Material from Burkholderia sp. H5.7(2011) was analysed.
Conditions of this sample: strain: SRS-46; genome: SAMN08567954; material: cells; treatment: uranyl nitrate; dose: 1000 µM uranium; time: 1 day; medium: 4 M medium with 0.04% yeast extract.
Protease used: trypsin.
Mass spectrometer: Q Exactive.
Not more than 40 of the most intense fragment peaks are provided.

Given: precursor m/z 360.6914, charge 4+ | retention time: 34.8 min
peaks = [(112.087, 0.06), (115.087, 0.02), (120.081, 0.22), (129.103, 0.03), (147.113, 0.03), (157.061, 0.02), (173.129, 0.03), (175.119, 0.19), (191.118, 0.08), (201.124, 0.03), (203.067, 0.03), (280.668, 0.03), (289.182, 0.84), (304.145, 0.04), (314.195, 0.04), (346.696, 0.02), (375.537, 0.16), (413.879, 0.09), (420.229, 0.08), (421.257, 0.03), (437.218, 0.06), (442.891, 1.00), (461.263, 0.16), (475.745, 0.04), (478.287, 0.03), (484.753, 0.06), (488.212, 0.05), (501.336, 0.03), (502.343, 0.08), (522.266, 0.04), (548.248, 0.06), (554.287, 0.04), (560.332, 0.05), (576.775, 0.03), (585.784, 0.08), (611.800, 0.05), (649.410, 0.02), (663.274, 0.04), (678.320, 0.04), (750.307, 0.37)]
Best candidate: LSDREFDVFRR
Assignment confidence: 0.99
Elemental formula: C63H98N20O19; Theoretical neutral mass: 1438.7317 Da; Error: +3.3 ppm; Share of listed intensity explained: 76%; Bonds covered: 9 of 10; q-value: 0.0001; Precursor neutral mass: 1438.736 Da; Stretches of unproven order: F9-R10
Peak assignments:
* 442.89 = y10^3+
* 289.18 = y4^2+
* 120.08 = F immonium
* 175.12 = y1
* 461.26 = y3-NH3
* 375.54 = y8^3+
* 413.88 = y9^3+
* 420.23 = y6^2+
* 112.09 = R-NH3 immonium
* 484.75 = y7^2+
* 548.25 = DREF internal
* 488.21 = SDRE internal
* 560.33 = y4-NH3
* 611.80 = y9-NH3^2+
* 554.29 = y8-NH3^2+
* 314.20 = y2-NH3
* 475.75 = y7-H2O^2+
* 478.29 = y3
* 173.13 = a2
* 201.12 = b2
* 203.07 = SD internal
* 280.67 = y4-NH3^2+
* 346.70 = y5^2+